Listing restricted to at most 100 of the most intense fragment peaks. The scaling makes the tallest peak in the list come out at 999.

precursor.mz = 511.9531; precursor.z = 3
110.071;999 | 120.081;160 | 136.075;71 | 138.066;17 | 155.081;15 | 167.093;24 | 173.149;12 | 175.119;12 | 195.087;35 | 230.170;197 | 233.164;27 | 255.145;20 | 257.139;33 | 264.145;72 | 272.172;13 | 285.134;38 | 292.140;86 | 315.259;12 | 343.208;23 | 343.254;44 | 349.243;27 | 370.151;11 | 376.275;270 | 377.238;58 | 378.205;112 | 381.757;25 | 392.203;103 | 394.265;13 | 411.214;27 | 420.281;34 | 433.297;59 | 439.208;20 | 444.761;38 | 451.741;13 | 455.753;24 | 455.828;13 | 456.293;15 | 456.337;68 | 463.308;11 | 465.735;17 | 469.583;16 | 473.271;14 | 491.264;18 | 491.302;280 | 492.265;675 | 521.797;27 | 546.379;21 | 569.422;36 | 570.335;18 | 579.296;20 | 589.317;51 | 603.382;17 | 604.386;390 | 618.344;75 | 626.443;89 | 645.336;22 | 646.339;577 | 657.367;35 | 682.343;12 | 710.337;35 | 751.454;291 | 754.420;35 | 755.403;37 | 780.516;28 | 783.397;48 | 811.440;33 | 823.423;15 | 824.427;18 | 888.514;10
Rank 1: [+229.1629]-FDPGHFLDK[+229.1629] [0.99]
Modified residues: a TMT 6/10/11-plex tag on the N-terminus and a TMT 6/10/11-plex tag on K9 | Molecular formula: C67[13C]8H110N14[15N]2O18 | Calculated mass: 1532.8393 Da | Share of listed intensity explained: 79% | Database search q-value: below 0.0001 | Source protein: Cytochrome P450 2C44 (Cyp2c23, E9Q5K4) | Observed mass: 1532.837 Da | Order not fixed by the main ion series: none
Peak annotations:
y(1)+: 376.275
y(2)+: 491.302
y(3)+: 604.386
y(4)+: 751.454
y(5)+: 888.514
y(5)++: 444.761
y(6)++: 473.271
y(7)++: 521.797
b(1)+: 377.238
b(2)+: 492.265
b(3)+: 589.317
b(4)+: 646.339
b(5)+: 783.397
b(5)++: 392.203
b(6)++: 465.735
a(1)+: 349.243
a(4)+: 618.344
a(5)+: 755.403
PG internal: 155.081
GH-CO internal: 167.093
GH internal: 195.087
HF-CO internal: 257.139
HF internal: 285.134
PGH internal: 292.140
PGHF internal: 439.208
H immonium: 110.071
F immonium: 120.081
intact tag: 230.170
Likely also present: [+229.1629]-LLLGPGPSNLAPR (3+), giving y(1)+ 175.119, y(2)+ 272.172, y(3)+ 343.208, y(4)+ 456.293, b(2)+ 456.337, b(3)+ 569.422, y(5)+ 570.335, b(4)+ 626.443, y(6)+ 657.367, y(7)+ 754.420, b(6)+ 780.516, y(8)+ 811.440

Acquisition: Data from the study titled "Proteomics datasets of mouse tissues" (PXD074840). Origin (species): Mus musculus. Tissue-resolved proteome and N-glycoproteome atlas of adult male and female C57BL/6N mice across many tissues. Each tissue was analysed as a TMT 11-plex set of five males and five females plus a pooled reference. Recorded for this sample: strain: C57BL/6N; sex: male and female mixed in TMT set. For digestion, trypsin was used. Instrument: Orbitrap Exploris 240; fragmentation: HCD.